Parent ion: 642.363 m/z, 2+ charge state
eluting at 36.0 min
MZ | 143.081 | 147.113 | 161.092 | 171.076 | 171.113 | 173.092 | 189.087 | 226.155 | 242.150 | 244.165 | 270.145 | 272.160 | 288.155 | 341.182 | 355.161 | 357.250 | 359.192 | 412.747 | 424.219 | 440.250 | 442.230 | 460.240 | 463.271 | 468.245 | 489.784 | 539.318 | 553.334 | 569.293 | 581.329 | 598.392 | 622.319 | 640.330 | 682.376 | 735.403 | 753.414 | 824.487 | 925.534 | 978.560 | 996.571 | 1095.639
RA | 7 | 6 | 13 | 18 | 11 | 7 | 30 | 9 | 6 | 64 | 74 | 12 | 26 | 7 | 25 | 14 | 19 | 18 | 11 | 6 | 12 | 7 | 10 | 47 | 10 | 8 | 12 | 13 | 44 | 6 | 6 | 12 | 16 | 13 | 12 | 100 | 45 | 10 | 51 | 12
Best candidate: STVATPEQIIPK
Probability correct: 0.99
Alternative assignments: n/a
Modified residues: none | Molecular formula: C57H98N14O19 | Calculated monoisotopic mass: 1282.7133 Da | Matched intensity: 87% | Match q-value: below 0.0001 | Observed mass: 1282.711 Da
Peaks accounted for: 147.113: y1; 161.092: a2; 171.076: b2-18; 171.113: int VA; 173.092: int AT; 189.087: b2; 226.155: y2-18; 242.150: int QI; 244.165: y2; 270.145: b3-18; 272.160: int TVA; 288.155: b3; 341.182: b4-18; 355.161: int PEQ; 357.250: y3; 359.192: b4; 412.747: y7^2; 442.230: b5-18; 460.240: b5; 463.271: y8^2; 468.245: int PEQI; 489.784: y9-18^2; 539.318: y10-18^2; 581.329: int PEQII; 598.392: y5; 824.487: y7; 925.534: y8; 978.560: y9-18; 996.571: y9; 1095.639: y10

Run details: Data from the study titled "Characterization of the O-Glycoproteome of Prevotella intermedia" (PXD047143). The sample under study is from Prevotella intermedia ATCC 25611 = DSM 20706. Sample conditions: strain: ATCC 25611. The protease here was trypsin. Instrument of acquisition: Orbitrap Fusion Lumos.